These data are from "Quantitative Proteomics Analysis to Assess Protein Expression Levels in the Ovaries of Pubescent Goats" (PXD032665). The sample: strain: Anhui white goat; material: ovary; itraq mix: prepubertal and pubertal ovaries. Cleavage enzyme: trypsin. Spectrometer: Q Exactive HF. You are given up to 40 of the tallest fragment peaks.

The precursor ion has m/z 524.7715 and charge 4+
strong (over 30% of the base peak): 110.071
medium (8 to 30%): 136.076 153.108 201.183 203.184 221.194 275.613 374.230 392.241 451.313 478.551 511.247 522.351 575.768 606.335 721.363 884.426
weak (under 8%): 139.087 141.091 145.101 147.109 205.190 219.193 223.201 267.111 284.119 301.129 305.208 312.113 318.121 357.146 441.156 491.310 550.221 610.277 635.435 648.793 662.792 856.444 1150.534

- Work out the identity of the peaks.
  imm(H) = 110.071, b4 = 721.363, imm(Y) = 136.076, y2 = 522.351, b1 = 392.241, y1 = 451.313, b5 = 884.426, b7++ = 575.768, b6++ = 511.247, b3 = 606.335, int YH = 301.129, y3 = 635.435, int HEC[Propionamide] = 441.156, b2 = 491.310, b8++ = 662.792, whole tag = 305.208, int C[Propionamide]H = 312.113, b7 = 1150.534

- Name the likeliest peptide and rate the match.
  - [iTRAQ8plex]-SVDDYHEC[Propionamide]HLAK[iTRAQ8plex] (strong)

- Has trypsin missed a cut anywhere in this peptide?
  Zero.